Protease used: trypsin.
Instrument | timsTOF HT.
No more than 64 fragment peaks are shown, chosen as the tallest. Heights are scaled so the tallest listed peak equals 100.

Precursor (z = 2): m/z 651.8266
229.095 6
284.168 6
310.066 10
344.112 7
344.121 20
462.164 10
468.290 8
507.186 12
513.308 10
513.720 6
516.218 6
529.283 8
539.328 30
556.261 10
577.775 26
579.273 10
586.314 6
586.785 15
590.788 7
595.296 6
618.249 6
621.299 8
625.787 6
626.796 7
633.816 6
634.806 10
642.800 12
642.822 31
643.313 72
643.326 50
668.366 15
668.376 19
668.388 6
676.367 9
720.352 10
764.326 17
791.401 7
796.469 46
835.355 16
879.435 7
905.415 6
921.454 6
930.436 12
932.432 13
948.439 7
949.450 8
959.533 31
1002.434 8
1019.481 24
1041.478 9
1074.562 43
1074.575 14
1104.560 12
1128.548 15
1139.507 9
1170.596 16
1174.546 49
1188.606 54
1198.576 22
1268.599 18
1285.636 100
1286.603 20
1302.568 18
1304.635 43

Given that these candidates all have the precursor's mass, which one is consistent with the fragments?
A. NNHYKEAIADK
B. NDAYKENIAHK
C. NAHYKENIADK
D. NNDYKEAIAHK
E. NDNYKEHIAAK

Result: D, NNDYKEAIAHK.

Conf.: 0.99
Matched peaks: parent-17^2 at 643.313 | y10 at 1188.606 | y7 at 796.469 | y9 at 1074.562 | y8 at 959.533 | parent-18^2 at 642.822 | y5 at 539.328 | b9 at 1019.481 | b3 at 344.121 | y6 at 668.376 | b6 at 764.326 | b7 at 835.355 | y10-18 at 1170.596 | b4 at 507.186 | b8-18 at 930.436 | b10-17 at 1139.507 | b8 iso1 at 949.450 | y4 at 468.290 | b8 at 948.439 | b2 at 229.095 | y2 at 284.168 | b5-17 at 618.249